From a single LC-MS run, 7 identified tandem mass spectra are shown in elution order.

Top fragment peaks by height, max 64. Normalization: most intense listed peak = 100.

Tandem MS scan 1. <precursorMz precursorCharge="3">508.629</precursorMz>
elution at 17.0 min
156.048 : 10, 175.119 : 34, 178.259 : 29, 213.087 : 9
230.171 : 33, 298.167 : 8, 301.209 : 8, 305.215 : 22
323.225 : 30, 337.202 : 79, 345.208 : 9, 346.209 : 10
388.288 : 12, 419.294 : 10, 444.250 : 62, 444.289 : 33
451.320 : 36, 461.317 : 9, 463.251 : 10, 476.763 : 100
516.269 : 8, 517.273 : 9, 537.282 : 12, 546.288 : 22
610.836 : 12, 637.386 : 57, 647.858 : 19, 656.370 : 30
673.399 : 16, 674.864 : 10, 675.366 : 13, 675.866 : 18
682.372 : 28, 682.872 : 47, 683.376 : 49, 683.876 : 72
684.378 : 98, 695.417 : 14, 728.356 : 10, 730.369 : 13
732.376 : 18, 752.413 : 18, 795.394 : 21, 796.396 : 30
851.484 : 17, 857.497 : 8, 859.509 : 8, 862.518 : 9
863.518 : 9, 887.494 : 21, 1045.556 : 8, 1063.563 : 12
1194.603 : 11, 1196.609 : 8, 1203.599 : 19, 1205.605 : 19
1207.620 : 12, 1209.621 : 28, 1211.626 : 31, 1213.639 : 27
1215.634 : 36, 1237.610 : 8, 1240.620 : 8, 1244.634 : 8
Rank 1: [TMTpro]-RPDVDGEK[TMTpro]
Certainty: 99%
Other possibilities: n/a
Modifications: a TMTpro tag on the N-terminus and a TMTpro tag on K8 | Bond coverage: 5 of 7 | Protein: Small ribosomal subunit protein bS1m (Mrps28, Q9CY16) | Residues whose order the peaks leave open: P2-D3, G6-E7
Annotation: 305.215 -> tag ion | 337.202 -> b3++ | 444.250 -> b5++ | 451.320 -> y1 | 461.317 -> b1 | 537.282 -> b7++ | 637.386 -> y3 | 656.370 -> b3-NH3 | 673.399 -> b3 | 752.413 -> y4 | 851.484 -> y5 | 887.494 -> b5 | 1045.556 -> y7-H2O | 1063.563 -> y7

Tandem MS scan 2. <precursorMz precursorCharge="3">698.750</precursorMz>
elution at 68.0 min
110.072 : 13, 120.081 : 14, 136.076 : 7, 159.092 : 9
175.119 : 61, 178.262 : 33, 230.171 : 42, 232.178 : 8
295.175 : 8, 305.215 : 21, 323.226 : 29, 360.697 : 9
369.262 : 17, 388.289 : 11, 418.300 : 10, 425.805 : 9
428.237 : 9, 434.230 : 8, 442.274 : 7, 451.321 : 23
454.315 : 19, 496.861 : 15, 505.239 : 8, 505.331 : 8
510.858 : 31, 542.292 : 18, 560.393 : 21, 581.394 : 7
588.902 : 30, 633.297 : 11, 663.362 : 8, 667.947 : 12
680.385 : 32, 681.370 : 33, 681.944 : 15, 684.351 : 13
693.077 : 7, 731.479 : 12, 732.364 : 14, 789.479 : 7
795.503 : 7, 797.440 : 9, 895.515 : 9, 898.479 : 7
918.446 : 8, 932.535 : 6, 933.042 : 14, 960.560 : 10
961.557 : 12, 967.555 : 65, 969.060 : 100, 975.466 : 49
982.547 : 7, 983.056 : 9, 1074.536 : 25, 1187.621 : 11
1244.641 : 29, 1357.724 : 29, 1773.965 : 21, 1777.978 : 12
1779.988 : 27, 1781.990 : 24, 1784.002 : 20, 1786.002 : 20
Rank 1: [TMTpro]-K[TMTpro]LGLVGWVQNTDR
Certainty: 99%
Other possibilities: n/a
Modifications: a TMTpro tag on the N-terminus and a TMTpro tag on K1 | Bond coverage: 10 of 12 | Protein: Acylphosphatase-1 (Acyp1, P56376) | Residues whose order the peaks leave open: N10-D12
Annotation: 159.092 -> immonium W | 175.119 -> y1 | 305.215 -> tag ion | 369.262 -> b1++ | 425.805 -> b2++ | 454.315 -> b3++ | 505.239 -> y4 | 510.858 -> b4++ | 560.393 -> b5++ | 588.902 -> b6++ | 633.297 -> y5 | 681.944 -> b7++ | 693.077 -> prec-NH3+++ | 731.479 -> b8++ | 732.364 -> y6 | 795.503 -> b9++ | 918.446 -> y7 | 960.560 -> b12++ | 975.466 -> y8 | 1074.536 -> y9 | 1187.621 -> y10 | 1244.641 -> y11 | 1357.724 -> y12

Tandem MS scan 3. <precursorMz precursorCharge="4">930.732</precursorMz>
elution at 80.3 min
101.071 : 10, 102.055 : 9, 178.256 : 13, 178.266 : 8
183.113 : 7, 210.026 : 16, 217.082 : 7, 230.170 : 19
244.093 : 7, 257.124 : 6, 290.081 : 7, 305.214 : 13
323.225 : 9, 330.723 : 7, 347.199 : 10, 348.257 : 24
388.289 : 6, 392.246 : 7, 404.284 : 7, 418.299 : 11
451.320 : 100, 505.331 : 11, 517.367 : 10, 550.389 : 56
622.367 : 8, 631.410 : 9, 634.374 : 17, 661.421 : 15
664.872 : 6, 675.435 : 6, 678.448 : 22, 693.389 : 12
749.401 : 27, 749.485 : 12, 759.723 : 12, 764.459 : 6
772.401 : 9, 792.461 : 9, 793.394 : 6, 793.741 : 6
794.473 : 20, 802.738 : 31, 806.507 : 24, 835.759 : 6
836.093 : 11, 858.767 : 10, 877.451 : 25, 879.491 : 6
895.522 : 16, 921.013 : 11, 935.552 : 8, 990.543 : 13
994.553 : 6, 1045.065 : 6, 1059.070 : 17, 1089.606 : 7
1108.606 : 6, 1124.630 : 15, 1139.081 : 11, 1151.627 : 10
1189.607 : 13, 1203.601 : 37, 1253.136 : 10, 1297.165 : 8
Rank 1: [TMTpro]-SLEDQLVM[Oxidation]VGQRVEFEC[Carbamidomethyl]EVSEEGAQVK[TMTpro]
Certainty: 90%
Other possibilities: n/a
Modifications: a TMTpro tag on the N-terminus, oxidation on M8, carbamidomethylation on C17 and a TMTpro tag on K27 | Bond coverage: 13 of 26 | Protein: Myosin-binding protein C, cardiac-type (Mybpc3, O70468) | Residues whose order the peaks leave open: Q5-L6, M8-V19, S20-E21
Annotation: 101.071 -> immonium Q | 102.055 -> immonium E | 217.082 -> internal SE | 244.093 -> internal DQ | 257.124 -> internal GAQ | 290.081 -> internal EC[Carbamidomethyl] | 305.214 -> tag ion | 392.246 -> b1 | 451.320 -> y1 | 505.331 -> b2 | 550.389 -> y2 | 634.374 -> b3 | 661.421 -> y3-NH3 | 678.448 -> y3 | 749.401 -> b4 | 749.485 -> y4 | 806.507 -> y5 | 935.552 -> y6 | 990.543 -> b6 | 1089.606 -> b7 | 1151.627 -> y8

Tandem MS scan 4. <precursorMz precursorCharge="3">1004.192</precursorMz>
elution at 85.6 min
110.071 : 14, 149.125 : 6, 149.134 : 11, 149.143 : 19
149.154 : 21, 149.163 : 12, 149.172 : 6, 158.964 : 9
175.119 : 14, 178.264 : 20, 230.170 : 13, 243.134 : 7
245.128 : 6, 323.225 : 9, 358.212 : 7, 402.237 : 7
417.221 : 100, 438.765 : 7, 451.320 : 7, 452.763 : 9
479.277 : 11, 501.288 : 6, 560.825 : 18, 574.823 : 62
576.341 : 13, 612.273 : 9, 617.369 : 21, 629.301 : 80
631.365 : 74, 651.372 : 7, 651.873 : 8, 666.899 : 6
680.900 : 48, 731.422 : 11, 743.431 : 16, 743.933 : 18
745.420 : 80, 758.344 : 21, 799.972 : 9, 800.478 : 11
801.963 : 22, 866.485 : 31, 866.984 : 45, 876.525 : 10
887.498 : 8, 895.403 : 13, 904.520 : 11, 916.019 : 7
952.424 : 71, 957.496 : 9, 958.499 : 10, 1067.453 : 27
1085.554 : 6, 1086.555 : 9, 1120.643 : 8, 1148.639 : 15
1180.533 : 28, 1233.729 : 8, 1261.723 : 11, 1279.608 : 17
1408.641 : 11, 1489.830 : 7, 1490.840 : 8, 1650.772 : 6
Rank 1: [TMTpro]-RDVQTPFLVELEVLDGHEPDGGQR
Certainty: 99%
Other possibilities: n/a
Modifications: a TMTpro tag on the N-terminus | Bond coverage: 18 of 23 | Protein: Acyl-coenzyme A thioesterase 2, mitochondrial (Acot2, Q9QYR9) | Residues whose order the peaks leave open: R1-D2, V3-Q4, P19-D20, G21-Q23
Annotation: 110.071 -> immonium H | 175.119 -> y1 | 243.134 -> internal EL | 245.128 -> internal PF | 358.212 -> internal PFL | 402.237 -> b4++ | 417.221 -> y4 | 452.763 -> b5++ | 501.288 -> b6++ | 574.823 -> b7++ | 576.341 -> b2 | 612.273 -> y6-NH3 | 629.301 -> y6 | 631.365 -> b8++ | 680.900 -> b9++ | 745.420 -> b10++ | 758.344 -> y7 | 801.963 -> b11++ | 866.485 -> b12++ | 866.984 -> b12++ 13C | 876.525 -> a5 | 887.498 -> b5-NH3 | 895.403 -> y8 | 904.520 -> b5 | 916.019 -> b13++ | 952.424 -> y9 | 1067.453 -> y10 | 1120.643 -> a7 | 1148.639 -> b7 | 1180.533 -> y11 | 1233.729 -> a8 | 1261.723 -> b8 | 1279.608 -> y12 | 1408.641 -> y13 | 1489.830 -> b10 | 1490.840 -> b10 13C | 1650.772 -> y15

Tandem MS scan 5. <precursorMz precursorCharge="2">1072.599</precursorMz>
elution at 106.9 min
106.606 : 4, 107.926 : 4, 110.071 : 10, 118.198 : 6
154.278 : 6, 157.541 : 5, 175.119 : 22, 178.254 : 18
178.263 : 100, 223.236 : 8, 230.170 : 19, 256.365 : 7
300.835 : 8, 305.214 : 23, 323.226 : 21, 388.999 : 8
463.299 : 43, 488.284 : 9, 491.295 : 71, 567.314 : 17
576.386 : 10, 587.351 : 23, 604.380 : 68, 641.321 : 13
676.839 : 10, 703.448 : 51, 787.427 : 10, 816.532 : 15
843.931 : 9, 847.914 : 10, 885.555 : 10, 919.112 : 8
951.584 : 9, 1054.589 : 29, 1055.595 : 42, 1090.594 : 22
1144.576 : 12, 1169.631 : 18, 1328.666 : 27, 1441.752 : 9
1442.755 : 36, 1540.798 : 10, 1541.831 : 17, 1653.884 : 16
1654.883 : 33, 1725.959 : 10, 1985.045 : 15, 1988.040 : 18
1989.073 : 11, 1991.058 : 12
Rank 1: [TMTpro]-WLVLC[Carbamidomethyl]NPGLAEVIAER
Certainty: 99%
Other possibilities: n/a
Modifications: a TMTpro tag on the N-terminus and carbamidomethylation on C5 | Bond coverage: 9 of 15 | Protein: Glycogen phosphorylase, muscle form (Pygm, Q9WUB3) | Residues whose order the peaks leave open: C5-N6, P7-L9, A10-E11, I13-E15
Annotation: 175.119 -> y1 | 305.214 -> tag ion | 463.299 -> a1 | 488.284 -> y4 | 491.295 -> b1 | 567.314 -> internal PGLAEV | 576.386 -> a2 | 587.351 -> y5 | 604.380 -> b2 | 703.448 -> b3 | 787.427 -> y7 | 816.532 -> b4 | 1054.589 -> y10 | 1090.594 -> b6 | 1328.666 -> y12 | 1441.752 -> y13 | 1653.884 -> y15

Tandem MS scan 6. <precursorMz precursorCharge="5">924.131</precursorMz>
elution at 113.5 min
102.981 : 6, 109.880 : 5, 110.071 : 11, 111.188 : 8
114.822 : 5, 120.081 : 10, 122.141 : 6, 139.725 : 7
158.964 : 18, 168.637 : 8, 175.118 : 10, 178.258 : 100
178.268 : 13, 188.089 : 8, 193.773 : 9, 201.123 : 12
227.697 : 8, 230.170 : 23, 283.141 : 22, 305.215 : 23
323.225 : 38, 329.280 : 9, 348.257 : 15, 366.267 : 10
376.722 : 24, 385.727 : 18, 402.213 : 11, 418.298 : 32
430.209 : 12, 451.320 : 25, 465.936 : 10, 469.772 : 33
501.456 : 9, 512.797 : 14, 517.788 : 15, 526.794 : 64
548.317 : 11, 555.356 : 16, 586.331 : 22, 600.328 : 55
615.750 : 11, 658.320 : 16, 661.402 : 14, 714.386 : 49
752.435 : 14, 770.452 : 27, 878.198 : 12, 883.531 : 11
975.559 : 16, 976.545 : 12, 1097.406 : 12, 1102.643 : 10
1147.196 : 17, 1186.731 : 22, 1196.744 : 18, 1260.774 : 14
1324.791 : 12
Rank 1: [TMTpro]-LHGGTPANFLDVGGGATVQQVTEAFK[TMTpro]LITSDK[TMTpro]K[TMTpro]
Certainty: 90%
Other possibilities: n/a
Modifications: a TMTpro tag on the N-terminus, a TMTpro tag on K26, a TMTpro tag on K32 and a TMTpro tag on K33 | Bond coverage: 13 of 32 | Protein: Succinate--CoA ligase [ADP-forming] subunit beta, mitochondrial (Sucla2, Q9Z2I9) | Residues whose order the peaks leave open: G3-T5, P6-A7, L10-D11, V12-V18, T22-I28, T29-K32
Annotation: 110.071 -> immonium H | 120.081 -> immonium F | 201.123 -> internal TV | 283.141 -> internal PAN | 305.215 -> tag ion | 376.722 -> b5-H2O++ | 385.727 -> b5++ | 418.298 -> b1 | 430.209 -> internal PANF | 451.320 -> y1 | 469.772 -> b7++ | 517.788 -> b8-H2O++ | 526.794 -> b8++ | 555.356 -> b2 | 600.328 -> b9++ | 658.320 -> internal PANFLD | 714.386 -> b11++ | 752.435 -> b5-H2O | 770.452 -> b5 | 883.531 -> y15+++ | 1147.196 -> y12++ | 1186.731 -> y5 | 1196.744 -> y13++ | 1260.774 -> y14++ | 1324.791 -> y15++

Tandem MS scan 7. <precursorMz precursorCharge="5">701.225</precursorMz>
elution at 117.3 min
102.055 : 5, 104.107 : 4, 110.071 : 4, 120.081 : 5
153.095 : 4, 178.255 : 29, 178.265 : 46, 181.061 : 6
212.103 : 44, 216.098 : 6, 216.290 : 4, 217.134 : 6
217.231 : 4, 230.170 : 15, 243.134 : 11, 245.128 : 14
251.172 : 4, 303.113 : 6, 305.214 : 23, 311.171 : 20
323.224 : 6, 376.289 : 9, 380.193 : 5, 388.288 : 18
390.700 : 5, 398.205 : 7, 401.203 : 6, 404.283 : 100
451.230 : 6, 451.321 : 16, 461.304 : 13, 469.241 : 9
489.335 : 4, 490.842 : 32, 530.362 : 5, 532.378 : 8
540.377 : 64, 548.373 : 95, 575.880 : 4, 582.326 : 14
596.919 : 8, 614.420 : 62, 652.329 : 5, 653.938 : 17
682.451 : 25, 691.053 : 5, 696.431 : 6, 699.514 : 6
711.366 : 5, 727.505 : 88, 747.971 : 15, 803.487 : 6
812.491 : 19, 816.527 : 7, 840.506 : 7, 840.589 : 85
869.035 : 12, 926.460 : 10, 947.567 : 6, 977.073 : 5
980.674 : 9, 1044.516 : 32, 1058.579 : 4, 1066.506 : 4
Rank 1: [TMTpro]-VPLLLPNVSALESQIEMGNIVK[TMTpro]PK[TMTpro]
Certainty: 99%
Other possibilities: n/a
Modifications: a TMTpro tag on the N-terminus, a TMTpro tag on K22 and a TMTpro tag on K24 | Bond coverage: 14 of 23 | Protein: Reticulon-4 (Rtn4, Q99P72) | Residues whose order the peaks leave open: P2-L3, P6-Q14
Annotation: 102.055 -> immonium E | 212.103 -> internal PN | 216.098 -> internal SQ | 243.134 -> internal LE | 303.113 -> internal MGN | 305.214 -> tag ion | 311.171 -> internal PNV | 376.289 -> a1 | 398.205 -> internal PNVS | 401.203 -> internal SALE | 404.283 -> b1 | 451.321 -> y1 | 469.241 -> internal PNVSA | 490.842 -> y3++ | 530.362 -> y2-H2O | 532.378 -> internal VK[TMTpro] | 540.377 -> y4++ | 548.373 -> y2 | 582.326 -> internal PNVSAL | 596.919 -> y5++ | 614.420 -> b3 | 653.938 -> y6++ | 682.451 -> y7++ | 699.514 -> a4 | 727.505 -> b4 | 747.971 -> y8++ | 803.487 -> y9-H2O++ | 812.491 -> y9++ | 840.589 -> b5 | 869.035 -> y10++ | 980.674 -> y3

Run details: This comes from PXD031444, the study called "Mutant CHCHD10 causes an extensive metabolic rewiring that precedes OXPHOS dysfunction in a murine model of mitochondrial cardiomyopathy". Sample organism: Mus musculus. Sample details: material: heart. The peptides come from proteins digested with trypsin. Run on Orbitrap Fusion Lumos, fragmented with HCD.